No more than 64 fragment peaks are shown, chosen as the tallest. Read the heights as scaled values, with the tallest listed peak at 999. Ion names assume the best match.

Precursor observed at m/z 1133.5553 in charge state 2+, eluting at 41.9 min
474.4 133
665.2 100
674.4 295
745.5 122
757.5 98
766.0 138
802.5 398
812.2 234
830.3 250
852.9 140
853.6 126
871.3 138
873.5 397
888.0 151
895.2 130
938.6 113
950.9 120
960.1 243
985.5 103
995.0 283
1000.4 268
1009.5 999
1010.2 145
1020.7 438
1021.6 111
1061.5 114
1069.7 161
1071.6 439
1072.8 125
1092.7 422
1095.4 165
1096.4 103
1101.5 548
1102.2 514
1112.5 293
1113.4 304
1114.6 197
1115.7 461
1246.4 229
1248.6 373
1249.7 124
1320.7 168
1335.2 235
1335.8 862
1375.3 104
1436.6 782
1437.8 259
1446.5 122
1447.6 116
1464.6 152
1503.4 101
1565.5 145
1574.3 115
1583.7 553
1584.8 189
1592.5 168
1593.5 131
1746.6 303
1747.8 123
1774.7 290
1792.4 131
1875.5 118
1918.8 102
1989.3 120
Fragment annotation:
474.4 y4
665.2 b6-18
674.4 y6
745.5 y7
802.5 y8
812.2 b7-18
830.3 b7
873.5 y9
950.9 y18-18^2
960.1 y18^2
1000.4 b9-18 or y19-18^2
1009.5 y19^2
1020.7 y10
1021.6 y10+i
1113.4 b10-18
1114.6 b10-18+i
1246.4 b11
1248.6 y12
1249.7 y12+i
1335.8 y13
1436.6 y14
1437.8 y14+i
1446.5 b13-18
1447.6 b13-18+i
1464.6 b13
1583.7 y15
1584.8 y15+i
1592.5 b15
1593.5 b15+i
1746.6 y16
1747.8 y16+i
1774.7 b17-18
1918.8 y18
Top hit: TFVGDYM[Oxidation]TSIDM[Oxidation]AGASITLLK (confident, 99%)
Modified residues: oxidation on M7 and oxidation on M12
Intensity explained: 61%
Bonds covered: 13 of 20
Neutral mass: 2265.096 Da
Residues the ladder does not order: T1-F2, G4-D5, I10-D11, S16-I17, T18-K21

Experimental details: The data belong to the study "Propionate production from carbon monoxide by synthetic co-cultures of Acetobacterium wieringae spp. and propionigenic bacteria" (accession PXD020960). Organisms in this study: Acetobacterium wieringae and Anaerotignum neopropionicum DSM 3847. The protease used was trypsin. Tandem mass spectra were obtained on LTQ Orbitrap by means of CID fragmentation. Fragment masses are of low resolution, good to about 0.5 m/z.